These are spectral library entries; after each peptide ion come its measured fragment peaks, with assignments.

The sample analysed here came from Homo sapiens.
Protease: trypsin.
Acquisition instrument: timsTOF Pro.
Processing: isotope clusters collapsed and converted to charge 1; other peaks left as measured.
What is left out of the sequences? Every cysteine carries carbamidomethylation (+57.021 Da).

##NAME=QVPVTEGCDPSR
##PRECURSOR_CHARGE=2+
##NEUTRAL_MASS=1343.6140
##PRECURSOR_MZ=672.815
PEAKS
228.133[1] b2
298.173[2]
308.158[1] b3-NH3
359.202[9] y3
407.229[2] b4-NH3
427.217[2] int(PVTE)
474.232[1] y4
634.263[2] y5
691.283[15] y6
759.300[3]
802.313[1] y7-H2O
820.329[10] y7
903.366[1] y8-H2O
921.376[24] y8
1020.445[7] y9
1099.485[6] y10-H2O
1117.496[100] y10
1145.563[1]
1216.562[2] y11
1326.614[17]
1344.624[3] prec
Confidence in the match: 0.99